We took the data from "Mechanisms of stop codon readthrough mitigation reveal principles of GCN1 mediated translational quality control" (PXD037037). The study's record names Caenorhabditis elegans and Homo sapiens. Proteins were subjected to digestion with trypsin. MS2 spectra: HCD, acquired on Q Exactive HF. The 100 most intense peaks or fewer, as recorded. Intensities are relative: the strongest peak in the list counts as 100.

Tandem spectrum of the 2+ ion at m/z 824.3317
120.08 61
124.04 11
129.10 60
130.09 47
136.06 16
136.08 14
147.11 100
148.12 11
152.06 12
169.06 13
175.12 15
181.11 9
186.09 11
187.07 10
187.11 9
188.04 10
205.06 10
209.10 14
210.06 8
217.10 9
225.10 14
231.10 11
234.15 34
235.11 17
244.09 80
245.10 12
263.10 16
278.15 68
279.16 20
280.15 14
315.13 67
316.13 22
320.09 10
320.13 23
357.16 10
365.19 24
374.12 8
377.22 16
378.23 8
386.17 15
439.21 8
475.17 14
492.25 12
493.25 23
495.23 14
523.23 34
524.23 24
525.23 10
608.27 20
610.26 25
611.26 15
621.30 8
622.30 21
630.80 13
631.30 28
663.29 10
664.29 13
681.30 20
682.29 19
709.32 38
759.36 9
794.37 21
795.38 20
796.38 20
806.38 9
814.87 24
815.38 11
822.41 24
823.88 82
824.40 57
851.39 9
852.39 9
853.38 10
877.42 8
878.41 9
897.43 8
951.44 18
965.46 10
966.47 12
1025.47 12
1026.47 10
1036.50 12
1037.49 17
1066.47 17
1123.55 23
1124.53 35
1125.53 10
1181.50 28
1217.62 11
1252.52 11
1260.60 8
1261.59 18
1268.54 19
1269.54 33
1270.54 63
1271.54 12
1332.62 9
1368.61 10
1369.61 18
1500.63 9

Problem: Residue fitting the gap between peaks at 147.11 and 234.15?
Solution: It works out to 87.04, which fits serine (S) (residue mass 87.03).

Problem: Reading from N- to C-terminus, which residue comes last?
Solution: Lysine, symbol K.

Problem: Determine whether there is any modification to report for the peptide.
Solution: Yes, as follows: oxidation on M4.

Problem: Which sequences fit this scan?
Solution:
- FDGM[Oxidation]DDELTDQMSK (near certain)

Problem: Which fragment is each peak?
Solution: [(147.11, "y1"), (120.08, "immonium F"), (129.10, "y1-H2O"), (130.09, "y1-NH3"), (709.32, "y6"), (234.15, "y2"), (1181.50, "y10"), (365.19, "y3"), (822.41, "y7"), (320.13, "b3"), (493.25, "y4"), (608.27, "y5"), (951.44, "y8"), (235.11, "a2"), (1066.47, "y9"), (263.10, "b2"), (148.12, "y1 13C"), (320.09, "DGM[Oxidation] internal")]

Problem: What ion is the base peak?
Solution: Assignment for m/z 147.11: y1, i.e. the last residue (K), charge 1+.

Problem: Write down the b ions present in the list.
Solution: b2 and b3.